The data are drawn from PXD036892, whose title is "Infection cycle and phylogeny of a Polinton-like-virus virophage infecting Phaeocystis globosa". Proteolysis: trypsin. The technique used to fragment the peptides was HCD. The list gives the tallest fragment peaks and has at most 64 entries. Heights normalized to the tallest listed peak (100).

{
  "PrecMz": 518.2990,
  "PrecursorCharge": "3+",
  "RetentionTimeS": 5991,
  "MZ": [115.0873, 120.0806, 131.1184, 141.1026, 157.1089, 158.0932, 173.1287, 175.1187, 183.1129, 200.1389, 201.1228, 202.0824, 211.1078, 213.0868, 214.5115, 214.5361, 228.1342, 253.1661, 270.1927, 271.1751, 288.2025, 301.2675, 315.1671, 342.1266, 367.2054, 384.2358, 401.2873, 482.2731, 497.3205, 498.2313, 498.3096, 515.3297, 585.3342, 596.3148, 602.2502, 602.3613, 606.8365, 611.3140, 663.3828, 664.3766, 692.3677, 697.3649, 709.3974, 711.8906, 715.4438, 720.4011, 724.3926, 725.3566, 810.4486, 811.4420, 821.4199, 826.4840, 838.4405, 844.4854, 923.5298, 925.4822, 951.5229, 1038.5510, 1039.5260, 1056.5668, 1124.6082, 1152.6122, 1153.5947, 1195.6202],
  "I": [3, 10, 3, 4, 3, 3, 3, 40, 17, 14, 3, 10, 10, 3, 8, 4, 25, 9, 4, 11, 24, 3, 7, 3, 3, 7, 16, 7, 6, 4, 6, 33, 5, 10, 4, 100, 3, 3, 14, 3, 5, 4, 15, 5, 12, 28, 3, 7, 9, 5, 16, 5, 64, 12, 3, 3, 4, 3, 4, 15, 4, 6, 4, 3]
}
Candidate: INIRPDEISNIIR (99%)
Chemical formula: C67H117N21O21
Theoretical neutral mass: 1551.8733 Da
Backbone bonds with an ion: 11 of 12
Observed mass: 1551.875 Da
Order taken from the database: P5-D6
Assigned peaks:
157.1089,y1-H2O+
158.0932,y1-NH3+
173.1287,int IS-CO
175.1187,y1+
183.1129,int IS-H2O
200.1389,a2+
201.1228,int IS
202.0824,int SN
211.1078,b2-NH3+
213.0868,int PD
228.1342,b2+
270.1927,y2-H2O+
271.1751,y2-NH3+
288.2025,y2+
315.1671,int ISN
342.1266,int PDE
384.2358,int NIR
401.2873,y3+
482.2731,int IRPD
497.3205,b4+
498.2313,int RPDE
515.3297,y4+
585.3342,y5-NH3+
602.3613,y5+
606.8365,y10++
663.3828,y11++
692.3677,b6-NH3+
709.3974,b6+
711.8906,y12-NH3++
715.4438,y6+
720.4011,y12++
810.4486,a7+
821.4199,b7-NH3+
826.4840,y7-H2O+
838.4405,b7+
844.4854,y7+
923.5298,a8+
951.5229,b8+
1038.5510,b9+
1056.5668,y9+